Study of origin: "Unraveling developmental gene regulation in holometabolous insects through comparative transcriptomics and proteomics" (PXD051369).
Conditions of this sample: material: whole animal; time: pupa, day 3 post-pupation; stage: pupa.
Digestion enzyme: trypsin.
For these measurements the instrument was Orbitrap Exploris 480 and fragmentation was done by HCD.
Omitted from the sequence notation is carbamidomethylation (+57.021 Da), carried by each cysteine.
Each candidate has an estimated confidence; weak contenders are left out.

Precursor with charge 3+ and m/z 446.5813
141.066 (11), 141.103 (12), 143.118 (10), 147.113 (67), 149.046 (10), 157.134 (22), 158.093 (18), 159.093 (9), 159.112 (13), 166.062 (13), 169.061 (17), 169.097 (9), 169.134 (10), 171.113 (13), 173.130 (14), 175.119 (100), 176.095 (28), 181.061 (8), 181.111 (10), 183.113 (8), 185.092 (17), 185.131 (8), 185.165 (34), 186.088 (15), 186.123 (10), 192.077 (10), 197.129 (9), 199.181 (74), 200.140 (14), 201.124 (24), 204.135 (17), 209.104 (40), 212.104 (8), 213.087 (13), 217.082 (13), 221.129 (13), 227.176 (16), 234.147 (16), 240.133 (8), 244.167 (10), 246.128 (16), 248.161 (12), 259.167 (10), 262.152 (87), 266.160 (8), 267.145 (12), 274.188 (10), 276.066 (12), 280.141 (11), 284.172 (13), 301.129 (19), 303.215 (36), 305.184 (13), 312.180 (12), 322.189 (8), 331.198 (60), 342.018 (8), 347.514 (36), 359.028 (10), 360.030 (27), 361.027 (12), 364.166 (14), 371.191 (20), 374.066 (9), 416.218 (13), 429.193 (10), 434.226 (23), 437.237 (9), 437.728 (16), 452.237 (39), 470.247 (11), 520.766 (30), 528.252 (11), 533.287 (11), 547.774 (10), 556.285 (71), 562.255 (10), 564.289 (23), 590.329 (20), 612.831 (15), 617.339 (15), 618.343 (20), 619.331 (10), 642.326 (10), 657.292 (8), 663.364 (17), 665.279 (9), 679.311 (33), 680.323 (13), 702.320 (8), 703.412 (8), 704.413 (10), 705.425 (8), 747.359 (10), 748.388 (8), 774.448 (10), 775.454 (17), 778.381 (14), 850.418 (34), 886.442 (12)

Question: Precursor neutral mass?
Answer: By the relation M = (m/z − 1.00728) × 3, M is 1336.722 Da.

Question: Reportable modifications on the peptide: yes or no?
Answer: No, none to report.

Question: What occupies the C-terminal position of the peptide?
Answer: R, that is, arginine.

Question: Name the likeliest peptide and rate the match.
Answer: LIAHALADRDSR
Conf.: confident, 99%
Lower-ranked matches: nothing close

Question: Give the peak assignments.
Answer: 175.12 is y1, 262.15 is y2, 199.18 is a2, 556.29 is y10^2, 452.24 is y8^2, 347.51 is y9^3, 520.77 is y9^2, 371.19 is y10^3, 158.09 is y1-17, 227.18 is b2, 612.83 is y11^2, 886.44 is y8-17, 267.15 is y4^2, 280.14 is internal-AHA, 547.77 is y10-17^2, 322.19 is internal-IAH, 702.32 is y6-17